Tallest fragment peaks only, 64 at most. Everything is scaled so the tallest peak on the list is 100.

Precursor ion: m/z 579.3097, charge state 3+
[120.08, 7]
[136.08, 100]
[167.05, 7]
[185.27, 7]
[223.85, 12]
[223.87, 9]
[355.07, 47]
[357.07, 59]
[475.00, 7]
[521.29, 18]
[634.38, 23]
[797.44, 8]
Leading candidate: FALTELTYYLSSLSK (prob. 60%)
Fragment matches:
[120.08, 7] (imm F)
[136.08, 100] (imm Y)
[167.05, 7] (?)
[185.27, 7] (?)
[223.85, 12] (?)
[223.87, 9] (?)
[355.07, 47] (?)
[357.07, 59] (?)
[475.00, 7] (?)
[521.29, 18] (y5)
[634.38, 23] (y6)
[797.44, 8] (y7)

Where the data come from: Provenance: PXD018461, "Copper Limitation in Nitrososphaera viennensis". Source species: Nitrososphaera viennensis EN76. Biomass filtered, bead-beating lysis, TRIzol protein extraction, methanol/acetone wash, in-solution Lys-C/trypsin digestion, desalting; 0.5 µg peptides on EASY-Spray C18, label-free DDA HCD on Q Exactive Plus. Recorded for this sample: strain: EN76; material: cells; treatment: copper limitation (TETA chelator); time: 13 days; extract: TRIzol protein extract. Protease used: trypsin. The measurements were made on Q Exactive Plus. Note that fragments of known charge are reported as if singly charged.